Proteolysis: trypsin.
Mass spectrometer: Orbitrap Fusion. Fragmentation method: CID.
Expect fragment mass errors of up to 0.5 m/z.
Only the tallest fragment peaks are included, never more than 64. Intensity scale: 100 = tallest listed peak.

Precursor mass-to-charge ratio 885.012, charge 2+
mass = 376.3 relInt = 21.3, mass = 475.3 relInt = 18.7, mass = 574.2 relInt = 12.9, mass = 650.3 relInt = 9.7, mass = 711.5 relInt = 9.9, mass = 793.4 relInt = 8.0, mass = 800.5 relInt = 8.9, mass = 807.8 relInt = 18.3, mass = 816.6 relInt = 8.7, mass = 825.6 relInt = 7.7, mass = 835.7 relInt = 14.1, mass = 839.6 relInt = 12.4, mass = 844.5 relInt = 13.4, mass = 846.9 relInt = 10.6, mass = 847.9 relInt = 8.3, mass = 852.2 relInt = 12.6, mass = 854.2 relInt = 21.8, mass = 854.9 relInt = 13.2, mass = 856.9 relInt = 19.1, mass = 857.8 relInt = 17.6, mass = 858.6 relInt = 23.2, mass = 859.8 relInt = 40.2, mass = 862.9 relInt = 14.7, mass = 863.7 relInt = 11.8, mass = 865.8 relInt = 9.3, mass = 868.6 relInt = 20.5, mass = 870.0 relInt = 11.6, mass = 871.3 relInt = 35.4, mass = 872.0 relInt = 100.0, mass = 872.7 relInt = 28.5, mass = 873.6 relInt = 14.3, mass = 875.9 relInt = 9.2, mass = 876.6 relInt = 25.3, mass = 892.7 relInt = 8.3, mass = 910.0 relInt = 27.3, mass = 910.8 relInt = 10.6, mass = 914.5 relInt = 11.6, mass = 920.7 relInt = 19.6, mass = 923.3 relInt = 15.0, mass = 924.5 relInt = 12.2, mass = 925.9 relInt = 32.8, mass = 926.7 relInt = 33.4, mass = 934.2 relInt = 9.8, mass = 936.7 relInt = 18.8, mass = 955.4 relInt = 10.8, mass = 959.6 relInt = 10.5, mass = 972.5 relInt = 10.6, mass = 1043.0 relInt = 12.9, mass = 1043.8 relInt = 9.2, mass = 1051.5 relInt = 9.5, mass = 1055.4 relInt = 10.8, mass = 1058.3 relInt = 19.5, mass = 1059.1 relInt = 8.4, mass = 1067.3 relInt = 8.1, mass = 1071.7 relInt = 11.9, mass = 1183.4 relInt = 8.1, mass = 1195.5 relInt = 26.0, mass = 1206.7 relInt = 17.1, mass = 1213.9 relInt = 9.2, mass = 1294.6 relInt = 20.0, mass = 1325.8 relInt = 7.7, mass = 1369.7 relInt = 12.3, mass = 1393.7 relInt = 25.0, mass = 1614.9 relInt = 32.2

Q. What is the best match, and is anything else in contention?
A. (tmt)-GIYSFNFHVVK(tmt) (prob. 99%)

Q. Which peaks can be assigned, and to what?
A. y1 at 376.3, y2 at 475.3, y3 at 574.2, b4 at 650.3, y4 at 711.5, y5 at 858.6, precursor-H2O++ at 875.9, y6 at 972.5, b8 at 1195.5, y8 at 1206.7, b9 at 1294.6, y9 at 1369.7, b10 at 1393.7

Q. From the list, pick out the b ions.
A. b4, b8, b9 and b10.